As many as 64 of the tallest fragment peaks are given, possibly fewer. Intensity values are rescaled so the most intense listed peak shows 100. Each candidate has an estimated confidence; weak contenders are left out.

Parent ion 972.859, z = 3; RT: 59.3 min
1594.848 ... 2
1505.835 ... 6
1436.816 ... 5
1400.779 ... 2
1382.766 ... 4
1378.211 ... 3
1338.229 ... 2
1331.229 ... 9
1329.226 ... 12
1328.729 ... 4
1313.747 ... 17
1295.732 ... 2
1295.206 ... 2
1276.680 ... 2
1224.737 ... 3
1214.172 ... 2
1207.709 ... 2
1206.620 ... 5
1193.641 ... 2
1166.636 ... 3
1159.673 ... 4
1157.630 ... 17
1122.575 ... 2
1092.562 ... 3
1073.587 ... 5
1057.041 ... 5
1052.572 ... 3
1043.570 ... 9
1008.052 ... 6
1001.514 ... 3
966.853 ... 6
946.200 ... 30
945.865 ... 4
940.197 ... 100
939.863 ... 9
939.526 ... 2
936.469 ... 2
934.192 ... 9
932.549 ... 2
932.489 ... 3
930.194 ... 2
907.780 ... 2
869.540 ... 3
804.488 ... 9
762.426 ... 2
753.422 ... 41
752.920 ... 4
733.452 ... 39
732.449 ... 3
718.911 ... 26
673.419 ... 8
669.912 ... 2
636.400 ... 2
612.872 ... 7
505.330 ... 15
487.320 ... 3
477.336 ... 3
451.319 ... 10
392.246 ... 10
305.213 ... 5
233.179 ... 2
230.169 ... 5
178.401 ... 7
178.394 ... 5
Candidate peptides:
- [+304.2071]-SLPAPVAQRPDS[+79.9663]PGGGLQAPGQK[+304.2071] | 0.99
Mods: a TMTpro tag on the N-terminus, phosphorylation on S12 and a TMTpro tag on K23; Elemental formula: C112[13C]14H209N32[15N]4O40P; Calculated mass: 2915.5516 Da; Explained intensity: 73%; Bonds covered: 14 of 22; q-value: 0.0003; Precursor neutral mass: 2915.555 Da
Marked peaks: 451.319: y1; 636.400: y3; 733.452: y4; 804.488: y5; 932.549: y6; 1159.673: y9; 1313.747: y11; 1122.575: y19(2+); 1206.620: y21(2+); 392.246: b1; 505.330: b2; 673.419: b4; 869.540: b6; 1224.737: b9; 612.872: b9(2+); 1436.816: b11; 718.911: b11(2+); 936.469: b16(2+); 1057.041: b18(2+); 1092.562: b19(2+); 1382.766: y12-H3PO4; 1594.848: y14-H3PO4; 1073.587: y19-H3PO4(2+); 1157.630: y21-H3PO4(2+); 1214.172: y22-H3PO4(2+); 487.320: b2-H2O; 1207.709: b9-NH3; 1505.835: b12-H3PO4; 753.422: b12-H3PO4(2+); 1008.052: b18-H3PO4(2+); 1043.570: b19-H3PO4(2+); 477.336: a2; 940.197: precursor-H3PO4(3+); 966.853: precursor-H2O(3+); 305.213: tag ion

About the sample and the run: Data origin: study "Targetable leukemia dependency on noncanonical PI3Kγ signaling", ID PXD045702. The sample analysed here came from Homo sapiens. Experimental condition: extract: phosphopeptide enrichment (Fe-NTA). Proteins were cut into peptides with trypsin. Peptides were fragmented with HCD and the spectra were recorded on Orbitrap Fusion Lumos.